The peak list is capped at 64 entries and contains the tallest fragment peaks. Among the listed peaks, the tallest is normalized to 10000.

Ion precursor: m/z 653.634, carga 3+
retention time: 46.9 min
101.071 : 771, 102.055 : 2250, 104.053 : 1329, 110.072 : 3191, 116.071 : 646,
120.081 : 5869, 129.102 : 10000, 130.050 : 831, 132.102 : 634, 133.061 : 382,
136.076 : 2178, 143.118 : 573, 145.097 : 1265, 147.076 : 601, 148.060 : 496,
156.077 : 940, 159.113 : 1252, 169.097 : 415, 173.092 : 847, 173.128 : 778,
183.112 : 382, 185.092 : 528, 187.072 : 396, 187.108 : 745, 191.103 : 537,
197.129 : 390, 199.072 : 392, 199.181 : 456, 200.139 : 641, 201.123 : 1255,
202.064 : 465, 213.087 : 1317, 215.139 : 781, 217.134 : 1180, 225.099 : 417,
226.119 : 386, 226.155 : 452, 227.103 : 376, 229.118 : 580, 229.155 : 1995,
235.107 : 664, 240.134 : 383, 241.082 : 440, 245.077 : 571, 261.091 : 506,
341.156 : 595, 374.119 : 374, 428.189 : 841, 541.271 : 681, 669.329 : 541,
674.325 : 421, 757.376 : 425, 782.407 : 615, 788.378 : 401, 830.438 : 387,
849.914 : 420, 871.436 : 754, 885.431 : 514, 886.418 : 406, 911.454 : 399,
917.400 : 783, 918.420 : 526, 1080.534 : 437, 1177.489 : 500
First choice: KMEGDLNEMEIQLSHAN
Match probability: 90%
Modified residues: none; Molecular formula: C80H131N23O30S2; Cleavages seen: 9 of 16; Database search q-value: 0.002; Measured neutral mass: 1957.880 Da; Residues whose order the peaks leave open: K1-L6, N7-E8, H15-A16
Peak assignments: Q immonium (101.071); E immonium (102.055); M immonium (104.053); H immonium (110.072); y1 (133.061); y2-NH3 (187.072); y3 (341.156); y4 (428.189); y5 (541.271); y6 (669.329); b6 (674.325); y7 (782.407); y8 (911.454); b8 (917.400); b10 (1177.489)

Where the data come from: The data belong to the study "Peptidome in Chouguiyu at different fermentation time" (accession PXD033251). Species sampled: Siniperca chuatsi. Recorded for this sample: material: fermented fish (Chouguiyu); treatment: spontaneous fermentation; time: 8 days fermentation; extract: peptide extract (0.01 M HCl, ethanol deproteinised). Protease: none. Fragmentation by HCD; spectra measured on Q Exactive HF.